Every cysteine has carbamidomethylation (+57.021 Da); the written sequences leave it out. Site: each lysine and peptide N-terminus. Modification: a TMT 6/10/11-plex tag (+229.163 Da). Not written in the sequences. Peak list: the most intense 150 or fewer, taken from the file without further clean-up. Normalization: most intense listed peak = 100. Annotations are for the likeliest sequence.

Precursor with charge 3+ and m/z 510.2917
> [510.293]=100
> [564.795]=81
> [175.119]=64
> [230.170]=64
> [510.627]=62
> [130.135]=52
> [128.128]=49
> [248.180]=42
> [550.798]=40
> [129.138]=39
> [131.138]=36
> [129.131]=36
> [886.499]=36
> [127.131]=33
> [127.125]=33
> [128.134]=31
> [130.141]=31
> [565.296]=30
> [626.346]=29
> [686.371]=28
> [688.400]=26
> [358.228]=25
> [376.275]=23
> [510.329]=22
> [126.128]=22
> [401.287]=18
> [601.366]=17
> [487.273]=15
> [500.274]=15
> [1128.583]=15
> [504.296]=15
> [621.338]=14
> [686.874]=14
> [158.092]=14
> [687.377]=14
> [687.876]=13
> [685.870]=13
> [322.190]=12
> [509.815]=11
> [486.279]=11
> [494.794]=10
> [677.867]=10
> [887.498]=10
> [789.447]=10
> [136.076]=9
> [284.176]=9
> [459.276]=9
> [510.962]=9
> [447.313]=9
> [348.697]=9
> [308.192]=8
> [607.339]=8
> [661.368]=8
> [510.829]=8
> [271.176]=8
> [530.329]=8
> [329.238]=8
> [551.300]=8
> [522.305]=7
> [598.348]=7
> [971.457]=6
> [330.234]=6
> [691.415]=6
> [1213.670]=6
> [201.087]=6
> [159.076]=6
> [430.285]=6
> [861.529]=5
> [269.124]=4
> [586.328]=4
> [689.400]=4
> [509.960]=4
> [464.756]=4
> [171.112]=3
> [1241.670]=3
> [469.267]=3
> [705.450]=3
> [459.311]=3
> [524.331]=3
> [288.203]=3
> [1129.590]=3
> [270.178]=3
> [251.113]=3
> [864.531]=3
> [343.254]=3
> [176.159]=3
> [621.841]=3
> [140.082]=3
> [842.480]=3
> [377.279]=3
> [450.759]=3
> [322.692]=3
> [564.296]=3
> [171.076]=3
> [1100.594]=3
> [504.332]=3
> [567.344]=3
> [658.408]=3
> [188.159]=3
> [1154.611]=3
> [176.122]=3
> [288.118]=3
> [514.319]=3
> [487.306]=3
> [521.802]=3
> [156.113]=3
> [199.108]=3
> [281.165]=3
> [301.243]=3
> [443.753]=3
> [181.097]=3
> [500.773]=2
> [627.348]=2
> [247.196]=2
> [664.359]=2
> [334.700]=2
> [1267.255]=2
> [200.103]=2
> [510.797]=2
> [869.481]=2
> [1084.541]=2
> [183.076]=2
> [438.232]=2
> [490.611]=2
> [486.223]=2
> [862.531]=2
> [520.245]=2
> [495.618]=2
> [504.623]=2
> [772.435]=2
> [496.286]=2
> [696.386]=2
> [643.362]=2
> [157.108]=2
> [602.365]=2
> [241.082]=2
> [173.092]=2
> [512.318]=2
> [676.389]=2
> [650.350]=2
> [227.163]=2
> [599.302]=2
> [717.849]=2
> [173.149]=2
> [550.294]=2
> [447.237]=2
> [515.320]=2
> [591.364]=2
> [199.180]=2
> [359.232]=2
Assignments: 175.119: y1 +R; 288.203: y2 +L; 401.287: y3 +L; 530.329: y4 +E; 601.366: y5 +A; 688.400: y6 +S; 789.447: y7 +T; 886.499: y8 +P; 443.753: y8^2; 521.802: y9^2 +R; 586.328: y10^2 +E; 358.228: b1 +Q; 487.273: b2 +E; 322.190: b3^2 +R; 464.756: b6^2 +PTS; 500.274: b7^2 +A; 1128.583: b8 +E; 564.795: b8^2; 1241.670: b9 +L; 621.338: b9^2; 157.108: y1-H2O; 158.092: y1-NH3; 271.176: y2-NH3; 512.318: y4-H2O; 1154.611: y10-NH3; 626.346: b3-NH3; 330.234: a1; 459.276: a2; 1100.594: a8; 1213.670: a9; 510.293: precursor^3; 159.076: internal SA; 171.112: internal PT-CO; 173.092: internal AE-CO; 181.097: internal PT-H2O; 183.076: internal AE-H2O; 199.108: internal PT; 201.087: internal AE; 288.118: internal SAE; 599.302: internal PTSAEL; 230.170: cleaved tag; 126.128: tag reporter; 127.125: tag reporter; 127.131: tag reporter; 128.128: tag reporter; 128.134: tag reporter; 129.131: tag reporter; 129.138: tag reporter; 130.135: tag reporter; 130.141: tag reporter; 131.138: tag reporter; 176.122: y1 M+1; 322.692: b3^2 M+1; 359.232: b1 M+1; 500.773: b7^2 M+1; 510.627: precursor^3 M+1; 510.962: precursor^3 M+2; 565.296: b8^2 M+1; 602.365: y5 M+1; 621.841: b9^2 M+1; 627.348: b3-NH3 M+1; 689.400: y6 M+1; 887.498: y8 M+1; 1129.590: b8 M+1
Proposed peptides:
1) QERPTSAELLR (almost certain, 99%)
Modified residues: only the fixed ones | Chemical formula: C62[13C]4H114N19[15N]O21 | Calculated monoisotopic mass: 1527.8572 Da | Bond coverage: 10 of 10 | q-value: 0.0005 | Species: Homo sapiens | Termini: one end was not made by the enzyme

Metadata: Sampled organism(s): Homo sapiens. Proteolysis was carried out with trypsin. Acquisition: HCD on Q Exactive.